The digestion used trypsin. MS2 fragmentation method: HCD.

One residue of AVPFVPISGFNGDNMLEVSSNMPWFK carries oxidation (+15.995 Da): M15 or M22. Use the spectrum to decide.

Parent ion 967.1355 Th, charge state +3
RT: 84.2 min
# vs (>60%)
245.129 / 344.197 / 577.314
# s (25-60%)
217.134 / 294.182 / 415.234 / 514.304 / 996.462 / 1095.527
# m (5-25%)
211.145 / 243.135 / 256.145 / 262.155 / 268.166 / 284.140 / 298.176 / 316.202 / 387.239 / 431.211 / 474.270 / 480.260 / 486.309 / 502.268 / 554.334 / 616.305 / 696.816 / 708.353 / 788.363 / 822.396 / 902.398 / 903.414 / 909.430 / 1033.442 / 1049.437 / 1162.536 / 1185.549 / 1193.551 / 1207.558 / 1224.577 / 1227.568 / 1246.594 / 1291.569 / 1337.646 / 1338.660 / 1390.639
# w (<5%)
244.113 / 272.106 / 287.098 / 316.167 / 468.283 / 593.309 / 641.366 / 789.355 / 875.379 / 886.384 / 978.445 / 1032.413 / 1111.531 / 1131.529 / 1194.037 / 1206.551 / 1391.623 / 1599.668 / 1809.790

The answer is M15, corresponding to AVPFVPISGFNGDNM[Oxidation]LEVSSNMPWFK. y8+ at 996.462, y9+ at 1095.527 and y10+ at 1224.577: consistent with M15, not with M22.

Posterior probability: 0.99
Peak identities:
PI internal	211.15
PF-CO internal	217.13
LE internal	243.14
PF internal	245.13
PW-CO internal	256.15
b3+	268.17
PW internal	284.14
NGD internal	287.10
y2+	294.18
PIS internal	298.18
VPF internal	344.20
a4+	387.24
b4+	415.23
PWF internal	431.21
y3+	480.26
a5+	486.31
PISGF internal	502.27
b5+	514.30
PFVPI internal	554.33
y4+	577.31
PISGFN internal	616.31
PFVPIS internal	641.37
y5+	708.35
y6+	822.40
y7+	909.43
y8-H2O+	978.45
y8+	996.46
y9+	1095.53
y21++	1193.55
y10-H2O+	1206.55
y10-H2O+ isotope	1207.56
y10+	1224.58
y11+	1337.65
y11+ isotope	1338.66